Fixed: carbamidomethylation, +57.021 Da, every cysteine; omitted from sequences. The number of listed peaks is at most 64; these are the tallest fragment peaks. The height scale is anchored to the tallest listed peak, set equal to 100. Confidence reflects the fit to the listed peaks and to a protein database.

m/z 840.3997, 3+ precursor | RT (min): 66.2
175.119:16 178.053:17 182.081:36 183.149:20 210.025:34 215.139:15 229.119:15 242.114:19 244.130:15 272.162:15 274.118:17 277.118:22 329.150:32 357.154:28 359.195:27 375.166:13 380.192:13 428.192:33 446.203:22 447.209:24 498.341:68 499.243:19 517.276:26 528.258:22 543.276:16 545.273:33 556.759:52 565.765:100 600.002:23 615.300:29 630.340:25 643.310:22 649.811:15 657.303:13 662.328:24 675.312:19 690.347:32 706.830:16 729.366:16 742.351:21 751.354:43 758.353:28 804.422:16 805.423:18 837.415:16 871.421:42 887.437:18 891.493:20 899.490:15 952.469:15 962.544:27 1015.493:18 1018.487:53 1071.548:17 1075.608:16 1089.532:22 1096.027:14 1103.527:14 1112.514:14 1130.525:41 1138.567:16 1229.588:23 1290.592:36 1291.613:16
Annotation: {"y(1)": 182.081, "y(2)": 329.150, "y(5)": 643.310, "y(7)": 871.421, "y(8)": 1018.487, "y(9)": 1089.532, "y(9)(2+)": 545.273, "y(11)": 1290.592, "b(3)": 380.192, "b(5)": 630.340, "b(7)": 887.437, "b(8)": 1015.493, "b(9)": 1130.525, "b(9)(2+)": 565.765, "b(10)": 1229.588, "b(10)(2+)": 615.300, "b(13)(2+)": 751.354, "b(19)(2+)": 1096.027, "b(4)-H2O": 499.243, "b(9)-H2O": 1112.514, "b(9)-H2O(2+)": 556.759, "b(11)-H2O(2+)": 649.811, "b(12)-H2O(2+)": 706.830, "b(13)-H2O(2+)": 742.351, "a(2)": 215.139, "int. LD": 229.119, "int. DK": 244.130, "int. EF": 277.118}
Assignment: ELHHLQEQN[+0.9840]VSNAFLDKGEFY (0.75); ELHHLQEQ[+0.9840]NVSNAFLDKGEFY (0.20)
The site of the modification is ambiguous.

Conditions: Sample species: Homo sapiens. Precursor fragmentation: HCD.